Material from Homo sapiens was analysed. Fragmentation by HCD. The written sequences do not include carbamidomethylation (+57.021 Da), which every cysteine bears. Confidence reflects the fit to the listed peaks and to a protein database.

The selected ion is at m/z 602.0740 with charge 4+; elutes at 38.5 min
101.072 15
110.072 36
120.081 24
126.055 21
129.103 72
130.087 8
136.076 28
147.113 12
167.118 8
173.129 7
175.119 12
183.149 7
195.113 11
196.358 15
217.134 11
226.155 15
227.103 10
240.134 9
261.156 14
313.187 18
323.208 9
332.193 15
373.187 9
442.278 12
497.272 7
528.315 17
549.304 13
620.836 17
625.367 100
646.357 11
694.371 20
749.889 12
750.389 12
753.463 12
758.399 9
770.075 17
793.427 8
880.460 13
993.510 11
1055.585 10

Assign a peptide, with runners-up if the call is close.
PPPKPEPFQFGQSSQKPPVAGGK
Assignment confidence: almost certain, 98%

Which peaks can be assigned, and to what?
101.07 is immonium Q; 120.08 is immonium F; 129.10 is y1-H2O; 130.09 is y1-NH3; 147.11 is y1; 167.12 is a2; 195.11 is b2; 226.16 is PK internal; 227.10 is PE internal; 261.16 is y3; 313.19 is y7 2+; 323.21 is PPK internal; 332.19 is y4; 373.19 is PFQ internal; 528.32 is y6; 549.30 is PPKPE internal; 620.84 is y13 2+; 625.37 is y7; 646.36 is b6; 694.37 is y14 2+; 749.89 is y15-NH3 2+; 750.39 is y15-NH3 2+ isotope; 753.46 is y8; 758.40 is y15 2+; 770.08 is y22 3+; 880.46 is y17 2+; 993.51 is y19 2+; 1055.59 is y11

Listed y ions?
y1, y3, y4, y6, y7, y8, y11, y13, y14, y15, y17, y19 and y22.

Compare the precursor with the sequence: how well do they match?
Calc. m/z 602.0708, error +5.4 ppm.

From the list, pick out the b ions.
b2 and b6.